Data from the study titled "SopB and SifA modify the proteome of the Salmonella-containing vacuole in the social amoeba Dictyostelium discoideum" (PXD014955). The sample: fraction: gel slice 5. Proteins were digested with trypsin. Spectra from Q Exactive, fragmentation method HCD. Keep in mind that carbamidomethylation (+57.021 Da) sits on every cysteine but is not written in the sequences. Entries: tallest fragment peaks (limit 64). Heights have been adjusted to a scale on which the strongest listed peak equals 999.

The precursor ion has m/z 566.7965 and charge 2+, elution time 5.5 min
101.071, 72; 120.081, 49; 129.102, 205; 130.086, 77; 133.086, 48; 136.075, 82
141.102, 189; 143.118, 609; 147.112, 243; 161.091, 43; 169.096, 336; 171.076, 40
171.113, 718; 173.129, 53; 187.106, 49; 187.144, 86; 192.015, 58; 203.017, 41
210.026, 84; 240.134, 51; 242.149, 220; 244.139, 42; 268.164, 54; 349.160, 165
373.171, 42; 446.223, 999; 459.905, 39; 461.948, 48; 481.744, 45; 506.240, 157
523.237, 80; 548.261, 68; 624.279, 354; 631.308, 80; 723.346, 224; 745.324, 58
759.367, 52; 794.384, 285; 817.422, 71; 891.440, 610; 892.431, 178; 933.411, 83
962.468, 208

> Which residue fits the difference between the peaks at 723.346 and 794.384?
The peaks are 71.038 apart, matching alanine (A) with residue mass 71.037.

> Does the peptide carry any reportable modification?
No, none to report.

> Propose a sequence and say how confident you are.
{"AVAPAVTSSSDK": "99%"}

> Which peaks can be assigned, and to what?
147.112 = y_1 | 523.237 = y_5 | 624.279 = y_6 | 723.346 = y_7 | 794.384 = y_8 | 891.440 = y_9 | 446.223 = y_9^2+ | 962.468 = y_10 | 481.744 = y_10^2+ | 171.113 = b_2 | 242.149 = b_3 | 129.102 = y_1-H2O | 130.086 = y_1-NH3 | 143.118 = a_2 | 141.102 = internal AP-CO | 169.096 = internal AP | 240.134 = internal APA | 268.164 = internal VAP

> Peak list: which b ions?
b2 and b3.

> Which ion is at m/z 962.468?
The peak at m/z 962.468 is y_10: the last 10 residues (APAVTSSSDK), charge 1+.

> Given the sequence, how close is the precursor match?
From the calculated m/z, 566.7959, an error of +1.1 ppm follows.